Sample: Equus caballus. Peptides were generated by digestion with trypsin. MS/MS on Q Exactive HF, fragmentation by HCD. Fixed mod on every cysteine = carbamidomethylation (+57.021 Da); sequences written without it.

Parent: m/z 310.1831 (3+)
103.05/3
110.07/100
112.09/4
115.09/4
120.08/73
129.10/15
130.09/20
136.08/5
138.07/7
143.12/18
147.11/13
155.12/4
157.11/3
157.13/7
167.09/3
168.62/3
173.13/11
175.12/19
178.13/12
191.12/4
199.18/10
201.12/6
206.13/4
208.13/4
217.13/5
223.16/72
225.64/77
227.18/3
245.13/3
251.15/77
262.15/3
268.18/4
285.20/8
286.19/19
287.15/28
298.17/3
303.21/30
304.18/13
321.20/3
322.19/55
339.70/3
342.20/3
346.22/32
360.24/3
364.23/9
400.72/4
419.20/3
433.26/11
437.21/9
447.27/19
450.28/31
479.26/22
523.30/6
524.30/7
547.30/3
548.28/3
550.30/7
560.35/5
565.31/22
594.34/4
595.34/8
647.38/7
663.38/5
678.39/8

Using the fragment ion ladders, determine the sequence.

Precursor (3+) at m/z 310.1831: neutral mass 927.527 Da.

From the C-terminus, the y series, with water plus one proton (19.018) as its origin:
y1 147.11: +128.09 = K
y2 303.21: +156.10 = R
y3 450.28: +147.07 = F
y4 565.31: +115.03 = D
y5 678.39: +113.08 = L/I
Taking the last y ion from MH+ leaves 250.14 = a gap, perhaps H + L/I

The b series is read from the N-terminus and starts from a proton (1.007):
b2 251.15: +250.14 = a gap, perhaps H + L/I
b3 364.23: +113.08 = L/I
b4 479.26: +115.03 = D
From: last b ion; to: whole peptide (MH+ - H2O); difference: 431.26 = residues not identified by this step

That gives [gap 250.14]LDFRK; these steps do not settle the rest. I and L are not distinguished.

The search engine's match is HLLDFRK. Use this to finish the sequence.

Gap 250.14 -> HL (250.143)
The whole peptide comes to 927.529 Da, against 927.527 measured.

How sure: 98%
Annotated peaks:
H immonium	110.07
y3++	225.64
b2	251.15
F immonium	120.08
a2	223.16
b3-H2O	346.22
y3	450.28
y2	303.21
y4	565.31
b4	479.26
y1-NH3	130.09
y2-NH3	286.19
y1-H2O	129.10
y1	147.11
precursor-H2O+++	304.18
y3-NH3	433.26
int. LL-CO	199.18
b3	364.23
y5	678.39
y2-H2O	285.20
y3-NH3++	217.13
R-NH3 immonium	112.09
y4-NH3	548.28
int. DFR	419.20
int. LLD	342.20
y5++	339.70
y4-H2O	547.30
int. LL	227.18